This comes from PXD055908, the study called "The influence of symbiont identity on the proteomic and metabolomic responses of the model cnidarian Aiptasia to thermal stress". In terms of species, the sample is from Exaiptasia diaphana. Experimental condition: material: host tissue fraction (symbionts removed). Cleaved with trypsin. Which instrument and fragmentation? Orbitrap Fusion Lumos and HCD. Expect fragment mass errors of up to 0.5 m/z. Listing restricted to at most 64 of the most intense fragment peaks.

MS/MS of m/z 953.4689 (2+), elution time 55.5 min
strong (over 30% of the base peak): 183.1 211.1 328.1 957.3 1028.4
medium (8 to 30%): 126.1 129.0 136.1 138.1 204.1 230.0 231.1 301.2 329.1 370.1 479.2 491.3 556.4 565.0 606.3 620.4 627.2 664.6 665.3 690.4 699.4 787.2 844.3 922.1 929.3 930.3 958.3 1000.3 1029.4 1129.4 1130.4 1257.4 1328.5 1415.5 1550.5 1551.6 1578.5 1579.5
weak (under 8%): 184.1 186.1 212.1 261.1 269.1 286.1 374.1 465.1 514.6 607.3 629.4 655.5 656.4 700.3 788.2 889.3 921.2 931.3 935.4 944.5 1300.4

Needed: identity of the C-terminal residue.
Valine (V)

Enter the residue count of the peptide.
The peptide is 17 residues long.

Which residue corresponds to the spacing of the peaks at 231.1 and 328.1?
Difference 97.0, in line with proline (P) (residue mass 97.1).

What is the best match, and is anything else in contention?
NRNNQC(cam)GIATQASYPLV (confidence 99%)

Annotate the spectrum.
m/z 231.1: y2
m/z 328.1: y3
m/z 491.3: y4
m/z 627.2: b5
m/z 787.2: b6
m/z 844.3: b7
m/z 957.3: b8
m/z 479.2: b8++
m/z 1028.4: b9
m/z 514.6: b9++
m/z 1129.4: b10
m/z 1257.4: b11
m/z 629.4: b11++
m/z 1328.5: b12
m/z 1415.5: b13
m/z 1578.5: b14
m/z 929.3: a8
m/z 1000.3: a9
m/z 1300.4: a12
m/z 944.5: precursor-H2O++
m/z 136.1: imm Y
m/z 788.2: b6 isotope
m/z 958.3: b8 isotope
m/z 1029.4: b9 isotope
m/z 1130.4: b10 isotope
m/z 1579.5: b14 isotope